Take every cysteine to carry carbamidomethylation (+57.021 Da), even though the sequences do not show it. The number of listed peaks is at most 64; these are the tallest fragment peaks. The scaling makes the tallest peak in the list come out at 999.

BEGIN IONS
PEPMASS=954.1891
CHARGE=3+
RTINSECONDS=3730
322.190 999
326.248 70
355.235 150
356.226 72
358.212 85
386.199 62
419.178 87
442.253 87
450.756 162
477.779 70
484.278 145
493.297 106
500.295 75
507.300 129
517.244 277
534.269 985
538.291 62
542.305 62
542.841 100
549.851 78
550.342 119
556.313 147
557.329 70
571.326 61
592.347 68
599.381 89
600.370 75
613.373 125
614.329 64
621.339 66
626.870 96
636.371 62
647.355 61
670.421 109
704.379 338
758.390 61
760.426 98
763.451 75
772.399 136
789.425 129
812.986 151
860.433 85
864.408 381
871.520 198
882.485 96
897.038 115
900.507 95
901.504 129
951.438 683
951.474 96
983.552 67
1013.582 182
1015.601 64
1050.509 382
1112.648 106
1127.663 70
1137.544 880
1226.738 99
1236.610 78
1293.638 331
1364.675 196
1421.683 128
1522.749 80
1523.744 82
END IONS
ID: LLQECKKIIVLTGAGVSVSCGIPDFR (0.99)
Mods: only the fixed ones | Precursor mass error: +3.6 ppm | Share of listed intensity explained: 70% | Cleavages seen: 19 of 25 | From protein: NAD-dependent protein deacetylase sirtuin-1 (SIRT1, Q96EB6) | Location: 249-274 | Taxon: Homo sapiens
Assigned peaks: 322.19 -> y2 | 326.25 -> IIV internal | 355.24 -> b3 | 450.76 -> b7(2+) | 484.28 -> b4 | 507.30 -> b8(2+) | 517.24 -> y4-NH3 | 534.27 -> y4 | 613.37 -> b10(2+) | 647.36 -> y5 | 704.38 -> y6 | 772.40 -> b6 | 812.99 -> b15(2+) | 864.41 -> y7 | 882.49 -> b7-H2O | 897.04 -> b17-H2O(2+) | 900.51 -> b7 | 951.44 -> y8 | 1013.58 -> b8 | 1050.51 -> y9 | 1137.54 -> y10 | 1236.61 -> y11 | 1293.64 -> y12 | 1364.68 -> y13 | 1421.68 -> y14 | 1522.75 -> y15 | 1523.74 -> y15 iso1

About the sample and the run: Derived from Homo sapiens. The sample: material: recombinant Sirt1; treatment: DSBU cross-linking; extract: AspN and trypsin digest. The digesting enzyme was trypsin.